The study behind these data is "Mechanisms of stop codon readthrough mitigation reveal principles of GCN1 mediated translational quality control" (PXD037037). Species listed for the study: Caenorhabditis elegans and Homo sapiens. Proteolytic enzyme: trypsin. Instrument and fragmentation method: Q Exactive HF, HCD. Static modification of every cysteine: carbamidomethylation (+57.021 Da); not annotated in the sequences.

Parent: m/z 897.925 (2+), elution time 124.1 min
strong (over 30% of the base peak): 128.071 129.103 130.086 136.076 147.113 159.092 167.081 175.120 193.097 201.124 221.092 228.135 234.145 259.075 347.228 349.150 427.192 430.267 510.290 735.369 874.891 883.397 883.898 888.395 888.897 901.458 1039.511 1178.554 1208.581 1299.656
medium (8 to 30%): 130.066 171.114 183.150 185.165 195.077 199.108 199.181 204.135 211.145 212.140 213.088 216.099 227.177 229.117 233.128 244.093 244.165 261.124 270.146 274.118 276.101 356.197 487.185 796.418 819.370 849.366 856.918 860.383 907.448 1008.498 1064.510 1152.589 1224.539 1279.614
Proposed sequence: GYQM[+15.9949]FIDQNTAYLSK - 99%
Formula: C80H119N19O26S
Matched intensity: 34%
Backbone bonds with an ion: 10 of 14
Residues whose order the peaks leave open: G1-Y2, D7-Q8, N9-A11
Fragment ions:
129.10 y1-H2O
130.09 y1-NH3
136.08 immonium Y
147.11 y1
193.10 a2
221.09 b2
234.15 y2
347.23 y3
349.15 b3
510.29 y4
796.42 y7
907.45 y8-NH3
1039.51 y9
1152.59 y10
1299.66 y11